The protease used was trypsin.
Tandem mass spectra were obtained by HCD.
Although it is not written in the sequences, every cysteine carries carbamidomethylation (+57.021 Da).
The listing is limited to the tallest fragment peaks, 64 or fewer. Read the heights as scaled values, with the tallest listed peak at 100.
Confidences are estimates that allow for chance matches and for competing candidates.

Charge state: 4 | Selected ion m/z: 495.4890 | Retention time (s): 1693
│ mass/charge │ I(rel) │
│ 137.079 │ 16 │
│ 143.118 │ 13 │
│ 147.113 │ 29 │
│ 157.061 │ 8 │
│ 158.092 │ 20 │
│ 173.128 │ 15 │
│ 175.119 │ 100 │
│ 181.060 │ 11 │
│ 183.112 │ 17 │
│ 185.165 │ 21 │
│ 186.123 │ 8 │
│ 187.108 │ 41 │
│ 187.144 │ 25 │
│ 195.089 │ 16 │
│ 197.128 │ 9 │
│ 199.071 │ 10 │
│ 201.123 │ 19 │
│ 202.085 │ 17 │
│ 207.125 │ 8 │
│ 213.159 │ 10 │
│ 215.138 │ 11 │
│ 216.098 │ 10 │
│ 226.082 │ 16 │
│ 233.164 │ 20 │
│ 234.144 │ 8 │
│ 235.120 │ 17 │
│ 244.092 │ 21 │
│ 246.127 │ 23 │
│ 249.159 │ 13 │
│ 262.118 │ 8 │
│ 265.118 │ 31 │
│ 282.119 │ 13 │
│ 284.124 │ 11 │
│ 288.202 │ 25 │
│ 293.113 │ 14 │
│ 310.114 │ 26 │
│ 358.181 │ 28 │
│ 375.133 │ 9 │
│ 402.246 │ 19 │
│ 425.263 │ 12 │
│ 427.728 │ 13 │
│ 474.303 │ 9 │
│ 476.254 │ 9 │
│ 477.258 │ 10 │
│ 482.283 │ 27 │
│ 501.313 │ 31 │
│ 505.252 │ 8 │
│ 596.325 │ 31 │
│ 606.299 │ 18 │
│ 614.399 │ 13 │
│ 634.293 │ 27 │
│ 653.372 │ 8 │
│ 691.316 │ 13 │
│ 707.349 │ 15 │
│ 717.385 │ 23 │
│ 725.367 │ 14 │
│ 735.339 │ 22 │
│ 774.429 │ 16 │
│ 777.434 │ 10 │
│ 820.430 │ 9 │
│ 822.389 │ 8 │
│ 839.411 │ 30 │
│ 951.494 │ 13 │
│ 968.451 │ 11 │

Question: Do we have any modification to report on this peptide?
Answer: Yes, modified as follows: deamidation on Q5.

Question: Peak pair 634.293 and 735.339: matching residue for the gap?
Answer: The observed gap, 101.046, agrees with the residue mass of threonine (T), 101.048.

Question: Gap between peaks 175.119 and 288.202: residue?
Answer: That is a gap of 113.083, so it matches leucine or isoleucine (L/I) (residue mass 113.084).

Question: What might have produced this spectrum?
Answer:
1) SNRFQ[Deamidated]TLYENENGHIR (confidence 95%)
2) SN[Deamidated]RFQTLYENENGHIR (confidence 5%)
Same sequence; the site is what is uncertain.

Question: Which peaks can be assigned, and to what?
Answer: 158.092 = y1-NH3, 175.119 = y1, 202.085 = b2, 288.202 = y2, 358.181 = b3, 425.263 = y3, 477.258 = a4, 482.283 = y4, 505.252 = b4, 596.325 = y5, 606.299 = a5, 634.293 = b5, 707.349 = a6, 725.367 = y6, 735.339 = b6, 822.389 = y7-NH3, 839.411 = y7, 968.451 = y8

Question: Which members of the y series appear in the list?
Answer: y1, y2, y3, y4, y5, y6, y7 and y8.

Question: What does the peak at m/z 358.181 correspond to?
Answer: The signal at m/z 358.181 is annotated b3: the first 3 residues (SNR), charge 1+.

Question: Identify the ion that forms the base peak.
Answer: You are looking at y1 at m/z 175.119, which corresponds to the last residue (R), charge 1+.